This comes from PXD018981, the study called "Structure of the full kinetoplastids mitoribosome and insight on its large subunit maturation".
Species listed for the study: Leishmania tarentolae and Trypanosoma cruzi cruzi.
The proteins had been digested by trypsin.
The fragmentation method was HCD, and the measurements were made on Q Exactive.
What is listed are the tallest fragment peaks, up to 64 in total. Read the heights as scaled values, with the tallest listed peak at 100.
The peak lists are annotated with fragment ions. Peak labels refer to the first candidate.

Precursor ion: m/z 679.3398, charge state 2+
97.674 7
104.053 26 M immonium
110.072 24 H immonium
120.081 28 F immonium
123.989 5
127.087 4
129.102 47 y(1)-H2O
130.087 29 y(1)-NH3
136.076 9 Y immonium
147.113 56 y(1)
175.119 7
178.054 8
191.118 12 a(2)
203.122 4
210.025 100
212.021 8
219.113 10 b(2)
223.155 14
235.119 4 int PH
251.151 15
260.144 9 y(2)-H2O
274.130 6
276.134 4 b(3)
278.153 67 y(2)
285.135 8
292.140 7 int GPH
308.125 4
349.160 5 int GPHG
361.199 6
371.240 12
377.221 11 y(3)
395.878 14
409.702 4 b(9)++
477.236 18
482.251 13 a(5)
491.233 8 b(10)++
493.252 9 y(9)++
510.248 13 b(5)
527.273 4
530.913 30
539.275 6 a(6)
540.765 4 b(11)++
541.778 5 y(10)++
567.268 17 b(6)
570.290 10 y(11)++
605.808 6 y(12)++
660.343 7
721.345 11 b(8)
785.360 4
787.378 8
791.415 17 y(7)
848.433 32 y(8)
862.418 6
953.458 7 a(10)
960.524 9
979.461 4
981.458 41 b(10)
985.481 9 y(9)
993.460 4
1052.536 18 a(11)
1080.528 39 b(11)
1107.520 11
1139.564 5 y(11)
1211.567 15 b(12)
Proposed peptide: FAGPHGPGPYVMK [firm]
Modified residues: none | Calculated mass: 1356.6649 Da | Error: +0.1 ppm | Explained intensity: 66% | From protein: Uncharacterized protein (LtaPh_2214500, A0A640KHV4) | Organism: Leishmania tarentolae | Neutral mass: 1356.665 Da | Order not shown by the fragments: P7-G8